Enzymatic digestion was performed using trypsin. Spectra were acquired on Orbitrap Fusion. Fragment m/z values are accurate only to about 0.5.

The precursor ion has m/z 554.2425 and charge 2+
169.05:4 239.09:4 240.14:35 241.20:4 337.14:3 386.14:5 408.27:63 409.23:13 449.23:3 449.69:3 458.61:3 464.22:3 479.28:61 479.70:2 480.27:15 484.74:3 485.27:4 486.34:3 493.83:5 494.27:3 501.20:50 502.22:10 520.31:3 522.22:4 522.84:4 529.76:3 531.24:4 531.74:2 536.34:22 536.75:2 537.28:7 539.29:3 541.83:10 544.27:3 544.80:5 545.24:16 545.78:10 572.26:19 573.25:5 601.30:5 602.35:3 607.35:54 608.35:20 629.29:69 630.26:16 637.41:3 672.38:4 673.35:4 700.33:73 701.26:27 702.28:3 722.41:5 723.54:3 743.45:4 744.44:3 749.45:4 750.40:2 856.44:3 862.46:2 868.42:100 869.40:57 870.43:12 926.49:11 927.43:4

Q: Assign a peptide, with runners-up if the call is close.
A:
1. PAAPAAGADM[+15.9949]GY (confident, 99%)

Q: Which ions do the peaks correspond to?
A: 868.42 (y9); 700.33 (y7); 629.29 (y6); 408.27 (b5); 479.28 (b6); 607.35 (b8); 501.20 (y4); 240.14 (b3); 701.26 (y7 13C); 536.34 (b7); 608.35 (b8 13C); 572.26 (y5); 630.26 (y6 13C); 545.24 (precursor-H2O^2); 409.23 (b5 13C); 926.49 (b11); 502.22 (y4 13C); 722.41 (b9); 573.25 (y5 13C); 386.14 (y3); 239.09 (y2); 169.05 (b2); 927.43 (b11 13C); 337.14 (b4); 723.54 (b9 13C)